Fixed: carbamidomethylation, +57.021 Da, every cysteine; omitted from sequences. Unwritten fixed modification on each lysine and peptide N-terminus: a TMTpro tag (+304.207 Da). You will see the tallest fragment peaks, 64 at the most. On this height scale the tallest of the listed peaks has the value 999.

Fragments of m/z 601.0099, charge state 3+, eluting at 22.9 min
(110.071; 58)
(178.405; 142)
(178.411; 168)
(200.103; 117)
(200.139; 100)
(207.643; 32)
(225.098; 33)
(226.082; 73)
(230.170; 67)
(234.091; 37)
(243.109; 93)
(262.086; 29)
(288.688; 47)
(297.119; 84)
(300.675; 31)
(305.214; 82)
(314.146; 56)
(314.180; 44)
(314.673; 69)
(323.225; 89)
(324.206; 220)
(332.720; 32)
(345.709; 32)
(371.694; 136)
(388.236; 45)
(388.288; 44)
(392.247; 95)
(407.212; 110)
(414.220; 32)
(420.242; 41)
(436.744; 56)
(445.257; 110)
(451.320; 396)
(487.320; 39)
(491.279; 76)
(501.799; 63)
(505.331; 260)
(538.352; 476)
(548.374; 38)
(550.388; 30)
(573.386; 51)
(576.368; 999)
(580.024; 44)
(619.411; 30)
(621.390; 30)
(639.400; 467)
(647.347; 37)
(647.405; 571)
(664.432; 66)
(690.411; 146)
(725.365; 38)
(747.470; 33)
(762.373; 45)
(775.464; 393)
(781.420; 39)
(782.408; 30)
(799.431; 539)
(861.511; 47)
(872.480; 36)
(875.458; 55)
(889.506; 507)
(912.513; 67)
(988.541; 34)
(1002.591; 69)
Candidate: SLAAQNICTSK
ID confidence: 99%
Elemental formula: C64[13C]14H135N17[15N]4O24S | Error: +1.0 ppm | Bond coverage: 10 of 10 | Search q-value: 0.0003 | Protein's organism: Homo sapiens | Observed mass: 1800.008 Da | Stretches of unproven order: none
Peaks accounted for: 200.10 int AQ, 234.09 int CT-CO, 243.11 int QN, 262.09 int CT, 305.21 cleaved tag, 314.15 int AQN, 392.25 b1, 451.32 y1, 487.32 b2-H2O, 505.33 b2, 538.35 y2, 548.37 a3, 576.37 b3, 619.41 a4, 621.39 y3-H2O, 639.40 y3, 647.41 b4, 747.47 a5, 775.46 b5, 781.42 y4-H2O, 782.41 y4-NH3, 799.43 y4, 861.51 a6, 872.48 b6-NH3, 889.51 b6, 912.51 y5, 1002.59 b7

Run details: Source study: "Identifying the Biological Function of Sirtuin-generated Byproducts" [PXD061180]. Origin (species): Homo sapiens. Conditions of this sample: strain: HCT116; material: cell lysate; extract: soluble fraction after 48-58 °C heat gradient; multiplexed treatments: water control, O-acetyl-ADP-ribose, ADP-ribose, nicotinamide, NAD, AMP (1 mM each). Enzyme: trypsin. Setup: Orbitrap Fusion Lumos, HCD.